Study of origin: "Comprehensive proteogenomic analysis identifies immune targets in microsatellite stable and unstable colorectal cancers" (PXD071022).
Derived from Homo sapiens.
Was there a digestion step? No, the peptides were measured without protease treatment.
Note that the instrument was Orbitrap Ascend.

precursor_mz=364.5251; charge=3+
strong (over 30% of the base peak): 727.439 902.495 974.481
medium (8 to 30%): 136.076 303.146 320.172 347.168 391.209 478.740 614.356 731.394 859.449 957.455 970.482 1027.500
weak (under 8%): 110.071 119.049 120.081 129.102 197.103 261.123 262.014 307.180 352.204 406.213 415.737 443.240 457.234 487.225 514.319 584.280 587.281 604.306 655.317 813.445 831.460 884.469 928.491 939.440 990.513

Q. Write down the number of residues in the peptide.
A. 9 residues in total.

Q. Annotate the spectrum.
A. {"y5": 604.306, "y8 +RAP": 928.491, "b2 +YR": 320.172, "b3 +A": 391.209, "b6 +PSR": 731.394, "b7 +Q": 859.449, "b8 +D": 974.481, "y5-NH3": 587.281, "b2-NH3": 303.146, "b8-NH3": 957.455, "b8-H2O^2": 478.740, "a7": 831.460, "internal-SRQD": 487.225, "internal-PSRQD": 584.280, "Y immonium": 136.076}

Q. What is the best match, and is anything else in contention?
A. YRAPSRQDV (99%)

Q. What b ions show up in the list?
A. b2, b3, b6, b7 and b8.

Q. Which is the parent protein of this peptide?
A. Catenin delta-1 (CTNND1, O60716), residues 248 to 256.

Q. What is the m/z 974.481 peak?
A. m/z: 974.481 | Ion: b8 | Description: the first 8 residues (YRAPSRQD), charge 1+